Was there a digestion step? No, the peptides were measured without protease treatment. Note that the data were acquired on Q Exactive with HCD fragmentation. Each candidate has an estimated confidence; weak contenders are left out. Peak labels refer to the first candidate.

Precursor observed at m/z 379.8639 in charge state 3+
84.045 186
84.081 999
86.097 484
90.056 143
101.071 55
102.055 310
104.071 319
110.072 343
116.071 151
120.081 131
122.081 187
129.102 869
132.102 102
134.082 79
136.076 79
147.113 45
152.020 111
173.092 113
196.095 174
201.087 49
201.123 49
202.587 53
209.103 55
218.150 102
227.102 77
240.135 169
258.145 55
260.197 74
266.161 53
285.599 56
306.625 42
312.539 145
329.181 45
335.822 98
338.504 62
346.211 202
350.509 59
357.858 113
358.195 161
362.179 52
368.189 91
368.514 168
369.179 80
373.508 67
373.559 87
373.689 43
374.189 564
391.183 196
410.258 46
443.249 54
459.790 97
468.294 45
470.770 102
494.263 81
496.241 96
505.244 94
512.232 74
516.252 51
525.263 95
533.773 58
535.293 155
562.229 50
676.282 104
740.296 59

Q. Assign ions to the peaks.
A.
90.056 y(1) +A
218.150 y(2) +K
494.263 y(4) +FE
505.244 y(8)(2+)
258.145 b(2) +KE
201.123 y(2)-NH3
329.181 y(3)-H2O
496.241 y(8)-H2O(2+)
240.135 b(2)-H2O
516.252 b(8)-NH3(2+)
374.189 precursor-NH3(3+)
84.045 Imm-E-H2O
84.081 Imm-K-NH3
102.055 Imm-E
120.081 Imm-F

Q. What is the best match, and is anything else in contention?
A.
* KEKEEFEKA	confident

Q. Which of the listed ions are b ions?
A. b2.

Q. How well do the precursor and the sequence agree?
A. Calculated m/z 379.8644 implies an error of -1.3 ppm.

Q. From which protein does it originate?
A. U3 small nucleolar RNA-associated protein 6 homolog (UTP6, Q9NYH9), residues 195 to 203.